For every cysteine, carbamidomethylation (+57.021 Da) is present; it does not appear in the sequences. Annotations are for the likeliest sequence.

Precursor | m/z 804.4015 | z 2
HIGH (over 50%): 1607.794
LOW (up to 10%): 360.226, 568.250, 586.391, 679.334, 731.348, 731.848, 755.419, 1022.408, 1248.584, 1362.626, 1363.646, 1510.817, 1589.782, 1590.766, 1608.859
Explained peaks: 360.226 (y3 +NVK), 586.391 (y5 +LL), 679.334 (y10^2), 1022.408 (b7), 568.250 (b8^2 +L), 1248.584 (b9 +L), 1362.626 (b10 +N), 731.348 (b11^2 +V), 755.419 (precursor-H3PO4^2), 1607.794 (precursor)
Call: HLREY(ph)QDLLNVK
Estimated confidence: 90%
Modified residues: phosphorylation on Y5; Elemental formula: C68H111N20O23P; Calculated mass: 1606.7869 Da; Error: +1.0 ppm; Matched intensity: 88%; Backbone bonds with an ion: 6 of 11; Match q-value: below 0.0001; Order not fixed by the main ion series: H1-L2, R3-D7

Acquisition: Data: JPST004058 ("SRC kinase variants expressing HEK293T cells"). Material from Homo sapiens was analysed. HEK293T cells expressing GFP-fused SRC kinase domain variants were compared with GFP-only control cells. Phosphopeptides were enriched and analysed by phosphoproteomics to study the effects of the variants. The sample was digested using trypsin.